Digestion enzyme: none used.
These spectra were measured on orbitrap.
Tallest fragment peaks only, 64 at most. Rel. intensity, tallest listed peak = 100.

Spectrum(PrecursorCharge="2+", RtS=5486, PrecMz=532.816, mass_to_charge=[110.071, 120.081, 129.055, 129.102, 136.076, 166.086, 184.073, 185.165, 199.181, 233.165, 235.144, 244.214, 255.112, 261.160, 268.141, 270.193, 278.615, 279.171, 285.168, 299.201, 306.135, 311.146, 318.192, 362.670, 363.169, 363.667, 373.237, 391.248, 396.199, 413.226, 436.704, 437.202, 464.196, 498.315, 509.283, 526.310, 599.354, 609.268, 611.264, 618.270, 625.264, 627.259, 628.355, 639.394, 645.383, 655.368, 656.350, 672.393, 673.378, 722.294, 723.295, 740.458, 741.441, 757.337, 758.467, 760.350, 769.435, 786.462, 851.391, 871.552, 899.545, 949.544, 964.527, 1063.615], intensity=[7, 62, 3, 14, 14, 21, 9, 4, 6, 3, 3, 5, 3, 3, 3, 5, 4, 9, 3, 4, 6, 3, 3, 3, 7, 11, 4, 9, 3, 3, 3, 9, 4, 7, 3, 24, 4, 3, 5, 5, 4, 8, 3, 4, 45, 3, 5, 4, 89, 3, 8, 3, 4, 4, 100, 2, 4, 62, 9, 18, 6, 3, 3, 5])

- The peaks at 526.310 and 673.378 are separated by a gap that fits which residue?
  The separation is 147.068, consistent with phenylalanine (F) at residue mass 147.068.

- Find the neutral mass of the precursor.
  It comes to 1063.617 Da, via (m/z − 1.00728) × 2.

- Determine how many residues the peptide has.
  The peptide is 9 residues long.

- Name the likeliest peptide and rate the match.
  QRGALFLLF
Estimated probability: 99%
Other possibilities: -

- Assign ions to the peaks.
  166.09 (y1) | 279.17 (y2) | 285.17 (b2) | 413.23 (b4) | 526.31 (b5) | 673.38 (b6) | 786.46 (b7) | 899.55 (b8) | 261.16 (y2-H2O) | 268.14 (b2-NH3) | 396.20 (b4-NH3) | 509.28 (b5-NH3) | 655.37 (b6-H2O) | 656.35 (b6-NH3) | 769.44 (b7-NH3) | 498.32 (a5) | 645.38 (a6) | 758.47 (a7) | 871.55 (a8) | 120.08 (F immonium)

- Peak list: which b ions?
  b2, b4, b5, b6, b7 and b8.

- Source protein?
  Sushi repeat-containing protein SRPX2 (SRPX2, O60687), residues 7 to 15.

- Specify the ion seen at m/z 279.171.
  The ion y2 gives the peak at m/z 279.171; it corresponds to the last 2 residues (LF), charge 1+.